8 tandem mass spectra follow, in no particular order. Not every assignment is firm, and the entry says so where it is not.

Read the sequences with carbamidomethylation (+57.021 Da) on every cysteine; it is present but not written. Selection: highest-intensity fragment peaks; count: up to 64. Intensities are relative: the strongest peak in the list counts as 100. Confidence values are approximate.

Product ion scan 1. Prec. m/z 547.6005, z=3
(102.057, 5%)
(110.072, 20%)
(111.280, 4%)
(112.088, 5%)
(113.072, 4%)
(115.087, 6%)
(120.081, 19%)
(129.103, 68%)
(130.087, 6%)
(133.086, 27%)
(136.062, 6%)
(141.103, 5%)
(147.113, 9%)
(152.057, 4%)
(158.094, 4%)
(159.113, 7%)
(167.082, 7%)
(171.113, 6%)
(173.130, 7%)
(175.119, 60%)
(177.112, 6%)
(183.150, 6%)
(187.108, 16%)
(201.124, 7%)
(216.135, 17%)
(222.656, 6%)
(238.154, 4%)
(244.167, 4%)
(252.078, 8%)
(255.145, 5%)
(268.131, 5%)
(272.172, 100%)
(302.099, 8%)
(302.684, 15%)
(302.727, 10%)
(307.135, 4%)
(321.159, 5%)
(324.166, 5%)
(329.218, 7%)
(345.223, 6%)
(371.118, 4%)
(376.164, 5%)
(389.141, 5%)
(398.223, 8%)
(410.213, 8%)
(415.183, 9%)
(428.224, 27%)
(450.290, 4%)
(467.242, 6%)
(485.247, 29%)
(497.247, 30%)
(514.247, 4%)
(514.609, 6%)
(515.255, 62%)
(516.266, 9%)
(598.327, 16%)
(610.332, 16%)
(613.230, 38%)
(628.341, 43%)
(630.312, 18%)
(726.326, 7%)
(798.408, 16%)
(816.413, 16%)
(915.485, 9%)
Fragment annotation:
175.119 y1 +R
272.172 y2 +P
613.230 y5 +SSS[Phospho]
726.326 y6 +I
216.135 b2 +SK
329.218 b3 +I
630.312 b6 +GED
816.413 b8 +VS
915.485 b9 +V
158.094 y1-17
255.145 y2-17
428.224 y4-98
515.255 y5-98
628.341 y6-98
497.247 y9-18(2+)
798.408 b8-18
159.113 int. VS-28
171.113 int. IG
173.130 int. IS-28
187.108 int. VS
201.124 int. IS
302.099 int. GED
415.183 int. IGED
112.088 imm(R-17)
Suggested sequence: SKIGEDVSVISSS[Phospho]PR 0.85; else SKIGEDVSVISS[Phospho]SPR 0.10
The peaks do not settle the modification site.
Chemical formula: C65H114N19O28P | Intensity explained: 57% | Backbone bonds with an ion: 8 of 14 | Protein's organism: Neurospora crassa

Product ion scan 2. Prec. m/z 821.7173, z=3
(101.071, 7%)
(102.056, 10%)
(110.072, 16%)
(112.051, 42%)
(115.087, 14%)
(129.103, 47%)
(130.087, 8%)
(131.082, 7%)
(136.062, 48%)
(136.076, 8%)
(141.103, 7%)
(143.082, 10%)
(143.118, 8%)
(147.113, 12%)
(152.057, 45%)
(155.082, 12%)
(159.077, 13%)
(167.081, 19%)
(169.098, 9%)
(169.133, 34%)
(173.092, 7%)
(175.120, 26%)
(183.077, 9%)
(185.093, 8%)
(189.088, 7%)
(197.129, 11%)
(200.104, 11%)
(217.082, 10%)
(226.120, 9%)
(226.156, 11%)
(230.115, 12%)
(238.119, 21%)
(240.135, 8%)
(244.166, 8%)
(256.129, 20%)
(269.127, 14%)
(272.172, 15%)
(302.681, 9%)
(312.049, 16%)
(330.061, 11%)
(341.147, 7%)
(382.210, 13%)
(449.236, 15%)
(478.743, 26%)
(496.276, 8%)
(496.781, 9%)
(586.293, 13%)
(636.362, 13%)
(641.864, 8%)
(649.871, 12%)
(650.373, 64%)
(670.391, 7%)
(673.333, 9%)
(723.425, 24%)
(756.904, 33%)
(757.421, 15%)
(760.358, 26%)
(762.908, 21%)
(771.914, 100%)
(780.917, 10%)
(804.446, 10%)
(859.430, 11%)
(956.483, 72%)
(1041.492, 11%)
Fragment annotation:
147.113 y1 +K
449.236 y5
586.293 y6 +H
673.333 y7 +S
760.358 y8 +S
859.430 y9 +V
956.483 y10 +P
478.743 y10(2+)
143.082 b2 +AA
200.104 b3 +G
129.103 y1-18
130.087 y1-17
269.127 b4-98
382.210 b5-98
1041.492 b11-98
115.087 a2
238.119 int. PSA-18
256.129 int. PSA
102.056 imm(E)
110.072 imm(H)
Suggested sequence: AAGS[Phospho]LSEKEGEPSALPVSSHGGSTK 0.55; else AAGSLSEKEGEPS[Phospho]ALPVSSHGGSTK 0.25; else AAGSLS[Phospho]EKEGEPSALPVSSHGGSTK 0.20
The peaks do not settle the modification site.
Protein's organism: Neurospora crassa

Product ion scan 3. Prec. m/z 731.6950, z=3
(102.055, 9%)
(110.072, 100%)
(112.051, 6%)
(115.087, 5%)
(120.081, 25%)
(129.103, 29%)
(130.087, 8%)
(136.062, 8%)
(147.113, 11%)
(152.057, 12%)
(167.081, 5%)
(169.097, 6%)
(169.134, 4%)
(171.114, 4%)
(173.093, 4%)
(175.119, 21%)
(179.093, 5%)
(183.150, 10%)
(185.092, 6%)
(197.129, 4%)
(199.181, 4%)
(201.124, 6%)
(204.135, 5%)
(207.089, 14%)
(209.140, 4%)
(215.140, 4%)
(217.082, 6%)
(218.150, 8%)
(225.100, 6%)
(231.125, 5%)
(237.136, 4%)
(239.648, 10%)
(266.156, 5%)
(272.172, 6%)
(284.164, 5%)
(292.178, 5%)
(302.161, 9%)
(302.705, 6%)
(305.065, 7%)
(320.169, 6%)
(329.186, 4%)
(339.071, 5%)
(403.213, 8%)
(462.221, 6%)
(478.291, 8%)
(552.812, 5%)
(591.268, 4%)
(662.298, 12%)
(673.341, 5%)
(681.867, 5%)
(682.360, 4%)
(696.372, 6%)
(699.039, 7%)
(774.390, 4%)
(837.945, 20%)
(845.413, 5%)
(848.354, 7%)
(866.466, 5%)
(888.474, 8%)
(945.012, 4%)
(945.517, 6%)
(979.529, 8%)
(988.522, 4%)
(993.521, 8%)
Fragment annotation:
175.119 y1 +R
478.291 y3 +RF
239.648 y3(2+)
552.812 y9(2+)
696.372 y12(2+) +ASE
837.945 y15(2+) +PSV
888.474 y16(2+) +T
945.012 y17(2+) +I
305.065 b2 +HS[Phospho]
673.341 y5-17
774.390 y6-17
988.522 y8-17
979.529 y18-98(2+)
207.089 b2-98
320.169 b3-98
699.039 parent-98(3+)
167.081 int. PS-18
171.114 int. VA
185.092 int. PS
197.129 int. IT-18
201.124 int. VT
215.140 int. IT
217.082 int. SE
102.055 imm(E)
110.072 imm(H)
120.081 imm(F)
945.517 y17(2+) 13C
Suggested sequence: HS[Phospho]ITPSVASEVTITPDRFR 0.85
Chemical formula: C92H150N27O33P | Intensity explained: 55% | Backbone bonds with an ion: 7 of 18 | Protein's organism: Neurospora crassa

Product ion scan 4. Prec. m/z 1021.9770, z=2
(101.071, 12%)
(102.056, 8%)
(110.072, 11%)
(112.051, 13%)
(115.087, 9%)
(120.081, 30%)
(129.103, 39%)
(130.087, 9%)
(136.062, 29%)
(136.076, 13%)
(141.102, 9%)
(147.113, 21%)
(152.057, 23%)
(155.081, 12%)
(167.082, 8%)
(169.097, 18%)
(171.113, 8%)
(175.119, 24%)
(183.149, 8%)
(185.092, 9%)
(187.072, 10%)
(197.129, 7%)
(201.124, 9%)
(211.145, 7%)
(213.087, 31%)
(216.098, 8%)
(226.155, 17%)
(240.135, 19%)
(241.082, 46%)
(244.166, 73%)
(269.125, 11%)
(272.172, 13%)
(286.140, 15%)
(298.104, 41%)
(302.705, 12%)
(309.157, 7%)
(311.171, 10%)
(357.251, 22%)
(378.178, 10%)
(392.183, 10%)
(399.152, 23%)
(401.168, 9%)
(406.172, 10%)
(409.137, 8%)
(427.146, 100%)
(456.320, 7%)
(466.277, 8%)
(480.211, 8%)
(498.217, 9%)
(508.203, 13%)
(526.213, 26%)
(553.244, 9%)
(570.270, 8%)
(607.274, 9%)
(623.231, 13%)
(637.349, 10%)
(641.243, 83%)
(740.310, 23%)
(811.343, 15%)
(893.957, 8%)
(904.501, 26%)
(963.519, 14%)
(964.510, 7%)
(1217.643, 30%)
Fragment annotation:
175.119 y1 +R
272.172 y2 +P
466.277 y4 +PP
904.501 y10
1217.643 y13-98
893.957 y19-98(2+)
120.081 imm(F)
Suggested sequence: GTPGPGNFPFS[Phospho]PGLGGGPPPR 0.90
Chemical formula: C90H132N25O28P | Intensity explained: 12% | Backbone bonds with an ion: 4 of 20 | Protein's organism: Neurospora crassa

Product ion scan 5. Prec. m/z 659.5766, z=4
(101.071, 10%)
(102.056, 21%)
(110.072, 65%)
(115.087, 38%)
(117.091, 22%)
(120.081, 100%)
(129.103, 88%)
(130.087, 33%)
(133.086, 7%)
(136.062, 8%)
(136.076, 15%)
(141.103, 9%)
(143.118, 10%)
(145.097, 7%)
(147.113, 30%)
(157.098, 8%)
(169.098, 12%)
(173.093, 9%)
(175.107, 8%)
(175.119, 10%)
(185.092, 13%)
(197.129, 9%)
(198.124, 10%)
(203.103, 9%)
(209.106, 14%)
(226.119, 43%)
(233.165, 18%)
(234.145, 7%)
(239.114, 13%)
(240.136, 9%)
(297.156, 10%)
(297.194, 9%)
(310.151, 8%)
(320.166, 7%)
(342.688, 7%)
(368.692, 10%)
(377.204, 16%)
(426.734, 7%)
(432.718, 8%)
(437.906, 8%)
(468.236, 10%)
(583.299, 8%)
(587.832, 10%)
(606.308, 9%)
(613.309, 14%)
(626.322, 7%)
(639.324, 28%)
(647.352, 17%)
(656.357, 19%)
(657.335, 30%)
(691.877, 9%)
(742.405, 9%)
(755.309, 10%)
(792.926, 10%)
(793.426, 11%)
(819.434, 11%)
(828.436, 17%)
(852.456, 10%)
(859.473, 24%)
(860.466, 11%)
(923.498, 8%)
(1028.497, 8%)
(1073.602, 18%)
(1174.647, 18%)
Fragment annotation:
147.113 y1 +K
234.145 y2 +S
606.308 y6
859.473 y8 +PR
1073.602 y10 +TL
1174.647 y11 +T
587.832 y11(2+)
656.357 y12(2+) +H
437.906 y12(3+)
691.877 y13(2+) +A
742.405 y14(2+) +T
792.926 y15(2+) +T
828.436 y16(2+) +A
203.103 b2 +TT
755.309 b6
129.103 y1-18
130.087 y1-17
647.352 y12-18(2+)
819.434 y16-18(2+)
185.092 b2-18
657.335 b6-98
175.107 a2
297.156 int. PQA
310.151 int. TAH
101.071 imm(Q)
110.072 imm(H)
793.426 y15(2+) 13C
Suggested sequence: TTS[Phospho]RTQPQATTAHTTLPRPSTSSK 0.50; else TTSRT[Phospho]QPQATTAHTTLPRPSTSSK 0.30; else TT[Phospho]SRTQPQATTAHTTLPRPSTSSK 0.15
The peaks do not settle the modification site.
Protein's organism: Neurospora crassa

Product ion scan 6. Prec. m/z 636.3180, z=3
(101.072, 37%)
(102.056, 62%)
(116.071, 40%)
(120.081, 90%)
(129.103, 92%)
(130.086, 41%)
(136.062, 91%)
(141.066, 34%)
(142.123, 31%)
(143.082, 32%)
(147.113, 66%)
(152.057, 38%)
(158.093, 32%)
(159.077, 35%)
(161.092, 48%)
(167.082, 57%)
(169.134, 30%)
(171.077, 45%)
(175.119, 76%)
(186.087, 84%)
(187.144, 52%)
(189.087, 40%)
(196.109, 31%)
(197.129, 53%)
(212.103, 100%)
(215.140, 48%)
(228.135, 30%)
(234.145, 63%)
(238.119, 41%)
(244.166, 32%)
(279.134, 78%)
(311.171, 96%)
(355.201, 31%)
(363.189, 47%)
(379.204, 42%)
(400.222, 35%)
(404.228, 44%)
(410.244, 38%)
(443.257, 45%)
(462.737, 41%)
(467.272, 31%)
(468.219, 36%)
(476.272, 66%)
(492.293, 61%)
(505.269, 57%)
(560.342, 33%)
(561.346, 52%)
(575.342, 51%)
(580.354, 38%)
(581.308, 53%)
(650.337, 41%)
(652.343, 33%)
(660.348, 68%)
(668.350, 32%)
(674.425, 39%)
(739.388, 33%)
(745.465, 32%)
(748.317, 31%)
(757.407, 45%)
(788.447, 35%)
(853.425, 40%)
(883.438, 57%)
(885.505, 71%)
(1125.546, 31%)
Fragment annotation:
147.113 y1 +K
363.189 y3 +TD
476.272 y4 +L
575.342 y5 +V
788.447 y7 +NV
885.505 y8 +P
443.257 y8(2+)
129.103 y1-18
130.086 y1-17
668.350 b6-98
748.317 b6-18
739.388 b7-98
853.425 b8-98
462.737 b9-98(2+)
311.171 int. PNV
101.072 imm(Q)
Suggested sequence: RNQS[Phospho]LSANAPNVVLTDK 0.95
Chemical formula: C76H132N25O30P | Intensity explained: 27% | Backbone bonds with an ion: 6 of 16 | Protein's organism: Neurospora crassa

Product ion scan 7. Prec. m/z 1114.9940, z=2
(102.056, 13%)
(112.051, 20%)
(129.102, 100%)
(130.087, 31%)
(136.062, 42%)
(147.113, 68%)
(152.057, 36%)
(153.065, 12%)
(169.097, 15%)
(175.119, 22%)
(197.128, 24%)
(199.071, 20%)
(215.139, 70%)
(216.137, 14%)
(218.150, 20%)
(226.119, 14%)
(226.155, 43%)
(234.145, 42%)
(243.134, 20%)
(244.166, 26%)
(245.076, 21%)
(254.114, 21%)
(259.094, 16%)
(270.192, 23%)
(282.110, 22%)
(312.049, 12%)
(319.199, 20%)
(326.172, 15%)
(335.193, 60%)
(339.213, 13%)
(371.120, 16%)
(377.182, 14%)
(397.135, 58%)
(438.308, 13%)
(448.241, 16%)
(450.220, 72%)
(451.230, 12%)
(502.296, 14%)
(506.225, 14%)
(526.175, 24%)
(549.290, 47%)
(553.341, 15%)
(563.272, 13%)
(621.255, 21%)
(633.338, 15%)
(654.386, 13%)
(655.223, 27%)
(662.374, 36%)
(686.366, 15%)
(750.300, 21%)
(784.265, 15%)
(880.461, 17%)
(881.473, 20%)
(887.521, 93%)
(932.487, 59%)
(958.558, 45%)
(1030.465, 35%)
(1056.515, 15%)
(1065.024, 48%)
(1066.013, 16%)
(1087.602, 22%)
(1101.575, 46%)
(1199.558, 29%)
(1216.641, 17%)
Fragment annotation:
147.113 y1 +K
234.145 y2 +S
335.193 y3 +T
450.220 y4 +D
549.290 y5 +V
662.374 y6 +L
887.521 y8 +PK
958.558 y9 +A
1087.602 y10 +E
1216.641 y11 +E
243.134 b2 +EI
129.102 y1-18
130.087 y1-17
216.137 y2-18
326.172 b3-18
102.056 a1
215.139 a2
438.308 int. PKLV
654.386 int. PKLVDT
Suggested sequence: EITS[Phospho]EDEEEEAPKLVDTSK 0.50; else EIT[Phospho]SEDEEEEAPKLVDTSK 0.40
The peaks do not settle the modification site.
Protein's organism: Neurospora crassa

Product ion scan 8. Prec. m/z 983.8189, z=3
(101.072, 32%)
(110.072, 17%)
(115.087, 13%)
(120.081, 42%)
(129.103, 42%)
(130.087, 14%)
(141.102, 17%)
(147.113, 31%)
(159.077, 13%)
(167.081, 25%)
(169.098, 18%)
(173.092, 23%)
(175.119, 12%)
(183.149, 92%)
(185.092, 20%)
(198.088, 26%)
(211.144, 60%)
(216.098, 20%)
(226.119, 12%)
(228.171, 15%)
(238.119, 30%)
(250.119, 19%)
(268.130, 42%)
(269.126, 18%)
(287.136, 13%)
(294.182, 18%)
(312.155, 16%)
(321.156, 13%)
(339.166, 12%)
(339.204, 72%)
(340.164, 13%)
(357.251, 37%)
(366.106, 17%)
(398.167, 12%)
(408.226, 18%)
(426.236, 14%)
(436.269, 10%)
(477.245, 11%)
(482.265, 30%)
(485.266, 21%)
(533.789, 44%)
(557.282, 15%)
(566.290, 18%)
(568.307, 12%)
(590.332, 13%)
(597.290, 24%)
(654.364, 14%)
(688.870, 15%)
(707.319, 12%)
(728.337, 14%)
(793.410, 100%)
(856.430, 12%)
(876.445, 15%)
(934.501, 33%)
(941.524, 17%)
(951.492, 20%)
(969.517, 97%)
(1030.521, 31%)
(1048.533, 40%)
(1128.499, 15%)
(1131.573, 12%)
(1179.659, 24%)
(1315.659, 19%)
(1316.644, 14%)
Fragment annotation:
147.113 y1 +K
294.182 y2 +F
482.265 y4 +ST
597.290 y5 +D
793.410 y7 +PV
951.492 y9 +GT
1048.533 y10 +P
707.319 y13(2+) +PST[Phospho]
436.269 b4
856.430 b8
969.517 b9 +L
485.266 b9(2+)
533.789 b10(2+) +P
1179.659 b11 +I
590.332 b11(2+)
654.364 b12(2+) +Q
129.103 y1-18
130.087 y1-17
340.164 y6-17(2+)
876.445 y8-18
1030.521 y10-18
1131.573 y11-98
566.290 y11-98(2+)
1315.659 y13-98
141.102 b3-18(2+)
688.870 b13-18(2+)
941.524 a9
159.077 int. SA
167.081 int. PS-18
169.098 int. AP
183.149 int. LP-28
185.092 int. PS
198.088 int. QS-18
211.144 int. LP
216.098 int. QS
269.126 int. QSA-18
287.136 int. QSA
312.155 int. PVD
339.204 int. PIQ
366.106 int. PST[Phospho]
426.236 int. PIQS
568.307 int. PIQSAA
101.072 imm(Q)
110.072 imm(H)
120.081 imm(F)
Suggested sequence: KLGHSEFGLPIQSAAPST[Phospho]PGTPVDSTFK 0.70; else KLGHSEFGLPIQSAAPSTPGT[Phospho]PVDSTFK 0.25
The peaks do not settle the modification site.
Protein's organism: Neurospora crassa

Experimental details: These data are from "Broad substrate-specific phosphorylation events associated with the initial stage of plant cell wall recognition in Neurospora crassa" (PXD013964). Sample: Neurospora crassa. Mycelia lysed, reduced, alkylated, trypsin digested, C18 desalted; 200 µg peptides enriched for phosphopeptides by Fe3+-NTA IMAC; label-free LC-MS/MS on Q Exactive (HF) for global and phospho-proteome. For digestion, trypsin was used.